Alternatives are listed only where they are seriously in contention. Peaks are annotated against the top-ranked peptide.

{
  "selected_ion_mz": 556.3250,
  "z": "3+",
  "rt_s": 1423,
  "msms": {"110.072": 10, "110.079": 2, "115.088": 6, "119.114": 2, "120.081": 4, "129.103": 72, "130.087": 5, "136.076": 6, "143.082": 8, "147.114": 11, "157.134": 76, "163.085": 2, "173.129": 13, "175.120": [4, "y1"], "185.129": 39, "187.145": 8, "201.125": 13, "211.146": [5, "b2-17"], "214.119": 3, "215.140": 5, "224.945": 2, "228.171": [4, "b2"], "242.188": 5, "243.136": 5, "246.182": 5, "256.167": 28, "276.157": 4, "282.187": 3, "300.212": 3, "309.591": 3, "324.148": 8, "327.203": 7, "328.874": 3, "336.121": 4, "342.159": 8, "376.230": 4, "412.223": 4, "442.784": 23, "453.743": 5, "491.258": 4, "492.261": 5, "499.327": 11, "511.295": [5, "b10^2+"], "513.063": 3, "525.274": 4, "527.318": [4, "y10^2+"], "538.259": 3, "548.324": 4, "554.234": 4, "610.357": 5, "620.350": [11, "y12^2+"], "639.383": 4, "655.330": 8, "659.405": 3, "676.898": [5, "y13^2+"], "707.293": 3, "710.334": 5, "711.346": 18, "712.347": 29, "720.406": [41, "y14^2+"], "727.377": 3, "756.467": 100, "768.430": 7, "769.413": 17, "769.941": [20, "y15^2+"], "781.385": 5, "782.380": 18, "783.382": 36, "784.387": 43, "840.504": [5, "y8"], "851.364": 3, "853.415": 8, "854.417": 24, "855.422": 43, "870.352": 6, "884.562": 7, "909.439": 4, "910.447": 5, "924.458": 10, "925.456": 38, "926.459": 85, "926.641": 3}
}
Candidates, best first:
- KVSLGEGRPPVLTASR, 90%
Modifications: none
Elemental formula: C72H127N23O22
Error: +0.3 ppm
Matched intensity: 9%
Bond coverage: 8 of 15
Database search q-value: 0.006
Taxon: Homo sapiens
Precursor neutral mass: 1665.953 Da

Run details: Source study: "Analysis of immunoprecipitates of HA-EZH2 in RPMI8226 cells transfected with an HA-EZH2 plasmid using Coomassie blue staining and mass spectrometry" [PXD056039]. The biological source of the sample is Homo sapiens. Sample conditions: strain: RPMI8226; material: myeloma cell line immunoprecipitate; genotype: transfected with HA-EZH2 plasmid; treatment: anti-HA immunoprecipitation (bait HA-EZH2); extract: anti-HA immunoprecipitate, SDS-PAGE gel band, trypsin digest. Cleavage enzyme: trypsin. For these measurements the instrument was LTQ Orbitrap and fragmentation was done by HCD.